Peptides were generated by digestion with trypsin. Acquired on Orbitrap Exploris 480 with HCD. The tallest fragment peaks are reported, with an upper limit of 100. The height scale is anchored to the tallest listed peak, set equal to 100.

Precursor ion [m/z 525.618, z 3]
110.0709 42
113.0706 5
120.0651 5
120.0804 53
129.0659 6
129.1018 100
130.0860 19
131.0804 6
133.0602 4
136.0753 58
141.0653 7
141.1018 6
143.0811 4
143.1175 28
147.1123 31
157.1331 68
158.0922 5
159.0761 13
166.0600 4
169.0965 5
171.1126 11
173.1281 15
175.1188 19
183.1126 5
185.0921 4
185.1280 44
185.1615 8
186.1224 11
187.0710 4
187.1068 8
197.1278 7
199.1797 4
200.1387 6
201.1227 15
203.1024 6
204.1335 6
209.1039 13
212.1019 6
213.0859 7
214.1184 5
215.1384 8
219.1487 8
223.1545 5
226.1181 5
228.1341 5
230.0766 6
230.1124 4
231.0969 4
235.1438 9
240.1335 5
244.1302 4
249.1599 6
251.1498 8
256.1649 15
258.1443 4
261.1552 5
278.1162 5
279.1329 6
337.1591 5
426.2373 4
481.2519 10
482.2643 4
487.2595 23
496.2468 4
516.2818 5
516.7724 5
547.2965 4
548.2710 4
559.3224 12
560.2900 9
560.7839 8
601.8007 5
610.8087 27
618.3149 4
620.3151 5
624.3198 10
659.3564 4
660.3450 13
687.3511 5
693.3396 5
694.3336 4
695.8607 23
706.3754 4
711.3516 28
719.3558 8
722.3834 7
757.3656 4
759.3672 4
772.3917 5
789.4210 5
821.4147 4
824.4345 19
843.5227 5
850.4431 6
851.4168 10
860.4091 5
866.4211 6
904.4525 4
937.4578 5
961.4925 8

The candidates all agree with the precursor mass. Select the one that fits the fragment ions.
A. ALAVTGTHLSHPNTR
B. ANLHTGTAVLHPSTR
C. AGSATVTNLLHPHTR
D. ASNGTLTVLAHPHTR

ALAVTGTHLSHPNTR, labeled A.

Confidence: 0.99
Ion assignments:
110.0709,H immonium
157.1331,a2
158.0922,y1-NH3
175.1188,y1
185.1280,b2
240.1335,int. VTG-H2O
256.1649,b3
258.1443,int. VTG
481.2519,y8++
487.2595,y4
560.2900,y10++
601.8007,y11-H2O++
610.8087,y11++
624.3198,y5
660.3450,y12++
687.3511,y13-NH3++
693.3396,y6-H2O
695.8607,y13++
711.3516,y6
824.4345,y7
961.4925,y8